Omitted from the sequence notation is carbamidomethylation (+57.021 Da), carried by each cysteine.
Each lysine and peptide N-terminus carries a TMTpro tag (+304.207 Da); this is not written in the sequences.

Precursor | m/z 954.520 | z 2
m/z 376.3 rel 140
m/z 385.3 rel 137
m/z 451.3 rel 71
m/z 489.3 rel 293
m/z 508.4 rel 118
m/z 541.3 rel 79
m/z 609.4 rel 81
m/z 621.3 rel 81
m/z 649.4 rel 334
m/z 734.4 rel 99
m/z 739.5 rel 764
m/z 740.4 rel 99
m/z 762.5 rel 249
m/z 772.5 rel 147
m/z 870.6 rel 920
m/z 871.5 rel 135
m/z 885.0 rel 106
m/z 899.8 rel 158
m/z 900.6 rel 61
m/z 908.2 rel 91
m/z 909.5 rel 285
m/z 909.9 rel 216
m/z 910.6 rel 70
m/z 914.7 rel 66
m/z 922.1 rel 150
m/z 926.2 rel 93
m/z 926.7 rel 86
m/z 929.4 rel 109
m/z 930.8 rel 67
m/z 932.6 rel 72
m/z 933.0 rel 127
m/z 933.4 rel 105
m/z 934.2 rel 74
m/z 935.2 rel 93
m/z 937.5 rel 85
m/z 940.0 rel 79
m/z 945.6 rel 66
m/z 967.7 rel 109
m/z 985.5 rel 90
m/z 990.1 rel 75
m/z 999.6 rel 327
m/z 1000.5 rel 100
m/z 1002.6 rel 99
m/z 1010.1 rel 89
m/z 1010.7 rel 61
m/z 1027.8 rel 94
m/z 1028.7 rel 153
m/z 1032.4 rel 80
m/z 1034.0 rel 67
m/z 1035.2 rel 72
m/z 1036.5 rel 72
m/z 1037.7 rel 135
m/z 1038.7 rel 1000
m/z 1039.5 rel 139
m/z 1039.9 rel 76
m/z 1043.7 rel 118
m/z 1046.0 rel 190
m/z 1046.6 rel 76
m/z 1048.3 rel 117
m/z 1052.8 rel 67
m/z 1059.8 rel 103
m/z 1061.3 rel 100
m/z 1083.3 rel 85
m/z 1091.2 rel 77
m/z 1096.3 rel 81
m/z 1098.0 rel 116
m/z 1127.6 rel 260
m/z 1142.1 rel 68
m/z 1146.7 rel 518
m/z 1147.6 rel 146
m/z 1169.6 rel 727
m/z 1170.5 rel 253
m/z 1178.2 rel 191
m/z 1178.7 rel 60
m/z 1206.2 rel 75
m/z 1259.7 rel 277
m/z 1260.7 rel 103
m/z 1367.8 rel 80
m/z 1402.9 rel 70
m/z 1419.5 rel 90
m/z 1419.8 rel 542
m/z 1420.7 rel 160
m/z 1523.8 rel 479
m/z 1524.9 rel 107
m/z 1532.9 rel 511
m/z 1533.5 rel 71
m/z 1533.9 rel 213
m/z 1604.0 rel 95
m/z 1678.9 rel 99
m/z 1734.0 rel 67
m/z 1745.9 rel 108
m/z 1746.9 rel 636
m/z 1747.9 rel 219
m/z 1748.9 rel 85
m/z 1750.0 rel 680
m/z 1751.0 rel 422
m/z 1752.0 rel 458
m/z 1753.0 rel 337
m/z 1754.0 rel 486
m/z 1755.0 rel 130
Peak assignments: 376.3 [b1], 385.3 [y3], 489.3 [b2], 541.3 [y5], 649.4 [b3], 734.4 [a4], 739.5 [y7], 740.4 [y7 iso1], 762.5 [b4], 870.6 [y8], 871.5 [y8 iso1], 909.5 [b5], 945.6 [parent-H2O++], 999.6 [y9], 1000.5 [y9 iso1], 1010.7 [a6], 1038.7 [b6], 1039.5 [b6 iso1], 1146.7 [y10], 1147.6 [y10 iso1], 1169.6 [b7], 1170.5 [b7 iso1], 1259.7 [y11], 1260.7 [y11 iso1], 1367.8 [b9], 1402.9 [y12-NH3], 1419.8 [y12], 1420.7 [y12 iso1], 1523.8 [b11], 1524.9 [b11 iso1], 1532.9 [y13], 1734.0 [b13]
Call: ALCLFEMPTGVPLR
Estimated confidence: 99%
Modifications: only the fixed ones
Chemical formula: C80[13C]7H143N19[15N]2O22S2
Bond coverage: 10 of 13
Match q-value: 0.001
Residues whose order the peaks leave open: P8-T9, G10-V11, P12-L13

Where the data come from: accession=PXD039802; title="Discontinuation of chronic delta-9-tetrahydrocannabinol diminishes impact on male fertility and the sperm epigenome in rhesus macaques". Sample source (organism): Macaca mulatta. Experimental condition: run type: fraction series; material: seminal fluid; mixed conditions: pre-THC, moderate THC, heavy THC and post-discontinuation samples plus pooled reference. The peptides come from proteins digested with trypsin. Measured on Orbitrap Fusion. Fragments were measured at unit resolution, so match them within 0.5 m/z.